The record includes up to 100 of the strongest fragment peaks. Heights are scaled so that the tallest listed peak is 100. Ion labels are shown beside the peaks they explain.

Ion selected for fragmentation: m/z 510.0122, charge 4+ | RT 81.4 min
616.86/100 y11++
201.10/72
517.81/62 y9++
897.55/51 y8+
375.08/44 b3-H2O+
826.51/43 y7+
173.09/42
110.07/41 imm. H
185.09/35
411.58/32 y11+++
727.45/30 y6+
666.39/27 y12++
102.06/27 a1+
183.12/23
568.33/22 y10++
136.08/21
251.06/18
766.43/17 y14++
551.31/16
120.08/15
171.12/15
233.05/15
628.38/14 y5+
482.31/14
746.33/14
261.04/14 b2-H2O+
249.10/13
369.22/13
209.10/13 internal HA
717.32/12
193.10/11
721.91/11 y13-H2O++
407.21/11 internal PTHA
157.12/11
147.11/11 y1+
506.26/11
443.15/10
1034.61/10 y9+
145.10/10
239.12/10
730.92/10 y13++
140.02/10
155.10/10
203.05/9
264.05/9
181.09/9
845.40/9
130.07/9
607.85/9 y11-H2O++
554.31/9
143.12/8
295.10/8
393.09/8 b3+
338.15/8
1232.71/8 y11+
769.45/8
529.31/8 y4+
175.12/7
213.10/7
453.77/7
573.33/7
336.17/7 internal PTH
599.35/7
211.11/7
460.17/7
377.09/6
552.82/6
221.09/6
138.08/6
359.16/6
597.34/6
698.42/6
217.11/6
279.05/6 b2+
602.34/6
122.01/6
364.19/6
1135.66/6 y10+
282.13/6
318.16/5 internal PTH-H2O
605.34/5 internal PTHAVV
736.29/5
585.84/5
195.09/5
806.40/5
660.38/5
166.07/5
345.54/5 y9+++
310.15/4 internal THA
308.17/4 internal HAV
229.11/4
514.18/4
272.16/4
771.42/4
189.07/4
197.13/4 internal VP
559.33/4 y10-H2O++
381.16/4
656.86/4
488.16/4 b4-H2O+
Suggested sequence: EC(mmts)NLAEVPTHAVVVRPEK, secure, 99%
Modified residues: methylthio (MMTS) blocking on C2 | Chemical formula: C87H145N25O27S2 | Monoisotopic mass: 2036.0183 Da | Error: +0.7 ppm | Matched intensity: 50% | Cleavages seen: 14 of 17 | Observed mass: 2036.020 Da | Order taken from the database: E1-C2, R15-E17

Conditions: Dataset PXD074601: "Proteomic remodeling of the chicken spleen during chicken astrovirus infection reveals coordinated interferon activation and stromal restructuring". Source species: Gallus gallus. Sample conditions: strain: specific-pathogen-free White Leghorn; material: spleen; time: 4 days post-infection. The peptides result from digestion with trypsin. The peptides were measured on Q Exactive.